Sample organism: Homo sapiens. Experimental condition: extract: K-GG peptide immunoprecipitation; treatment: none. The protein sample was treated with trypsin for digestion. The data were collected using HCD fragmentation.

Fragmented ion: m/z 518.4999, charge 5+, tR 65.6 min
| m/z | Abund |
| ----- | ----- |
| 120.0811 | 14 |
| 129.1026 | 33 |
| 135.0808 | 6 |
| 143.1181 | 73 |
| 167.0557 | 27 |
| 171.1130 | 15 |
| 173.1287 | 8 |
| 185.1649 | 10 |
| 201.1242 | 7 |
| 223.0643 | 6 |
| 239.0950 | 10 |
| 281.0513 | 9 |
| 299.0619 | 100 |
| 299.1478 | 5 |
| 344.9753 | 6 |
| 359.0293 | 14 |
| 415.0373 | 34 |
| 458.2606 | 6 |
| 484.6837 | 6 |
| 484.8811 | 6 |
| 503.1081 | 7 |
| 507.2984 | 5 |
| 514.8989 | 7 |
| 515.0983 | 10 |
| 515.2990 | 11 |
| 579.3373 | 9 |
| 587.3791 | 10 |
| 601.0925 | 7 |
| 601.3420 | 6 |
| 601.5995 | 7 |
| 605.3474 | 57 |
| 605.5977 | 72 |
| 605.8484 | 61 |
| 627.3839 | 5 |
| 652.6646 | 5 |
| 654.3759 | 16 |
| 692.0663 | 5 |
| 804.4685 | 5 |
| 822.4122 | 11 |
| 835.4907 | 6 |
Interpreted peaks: {"y16^3+": 654.3759, "y17^3+ +L": 692.0663, "b2 +GL": 171.1130, "y1-18": 129.1026, "a2": 143.1181, "prec-18^5+": 514.8989, "prec-17^5+": 515.0983, "imm. F": 120.0811, "prec-17^5+ isotope": 515.2990}
Best hit: GLSEKLPEKWESVKLLFVKTEK 60%
Measured neutral mass: 2587.463 Da